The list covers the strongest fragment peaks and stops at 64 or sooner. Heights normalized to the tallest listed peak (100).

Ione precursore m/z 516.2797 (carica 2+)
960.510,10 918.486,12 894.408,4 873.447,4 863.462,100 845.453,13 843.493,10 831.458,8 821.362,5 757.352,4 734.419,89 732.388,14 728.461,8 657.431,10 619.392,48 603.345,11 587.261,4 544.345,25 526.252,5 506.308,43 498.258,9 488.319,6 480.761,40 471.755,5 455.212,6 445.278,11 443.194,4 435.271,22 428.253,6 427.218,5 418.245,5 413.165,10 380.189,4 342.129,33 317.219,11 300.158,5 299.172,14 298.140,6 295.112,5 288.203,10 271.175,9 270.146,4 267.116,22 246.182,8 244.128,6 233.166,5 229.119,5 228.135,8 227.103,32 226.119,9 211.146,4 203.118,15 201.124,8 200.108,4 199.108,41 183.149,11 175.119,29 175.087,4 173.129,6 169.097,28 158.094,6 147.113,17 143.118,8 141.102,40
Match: APEDLAFLR
Assignment confidence: confident
Other contenders: nothing close
PTMs: none
Mass error: +0.1 ppm
Matched intensity: 69%
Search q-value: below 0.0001
Protein's organism: Rattus norvegicus
Precursor neutral mass: 1030.545 Da
Stretches of unproven order: none
Explained peaks:
960.510,10(y8) 918.486,12(n/a) 894.408,4(n/a) 873.447,4(n/a) 863.462,100(y7) 845.453,13(y7-H2O) 843.493,10(n/a) 831.458,8(n/a) 821.362,5(n/a) 757.352,4(n/a) 734.419,89(y6) 732.388,14(n/a) 728.461,8(n/a) 657.431,10(n/a) 619.392,48(y5) 603.345,11(n/a) 587.261,4(n/a) 544.345,25(n/a) 526.252,5(b5) 506.308,43(y4) 498.258,9(a5) 488.319,6(n/a) 480.761,40(y8^2) 471.755,5(y8-H2O^2) 455.212,6(internal PEDL) 445.278,11(internal LAFL) 443.194,4(n/a) 435.271,22(y3) 428.253,6(n/a) 427.218,5(n/a) 418.245,5(y3-NH3) 413.165,10(b4) 380.189,4(n/a) 342.129,33(internal PED) 317.219,11(n/a) 300.158,5(internal DLA) 299.172,14(n/a) 298.140,6(b3) 295.112,5(n/a) 288.203,10(y2) 271.175,9(y2-NH3) 270.146,4(a3) 267.116,22(n/a) 246.182,8(n/a) 244.128,6(n/a) 233.166,5(n/a) 229.119,5(internal DL) 228.135,8(n/a) 227.103,32(internal PE) 226.119,9(n/a) 211.146,4(n/a) 203.118,15(n/a) 201.124,8(internal DL-CO) 200.108,4(n/a) 199.108,41(internal PE-CO) 183.149,11(n/a) 175.119,29(y1) 175.087,4(n/a) 173.129,6(n/a) 169.097,28(b2) 158.094,6(y1-NH3) 147.113,17(n/a) 143.118,8(n/a) 141.102,40(a2)

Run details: Biological source: Rattus norvegicus. Sample conditions: strain: Sprague-Dawley; material: liver; treatment: none (standard diet alone); dose: 0 mg/kg body weight; medium: standard diet; time: 12 weeks. The peptides come from proteins digested with trypsin. The spectra come from Q Exactive, and fragmentation was by HCD.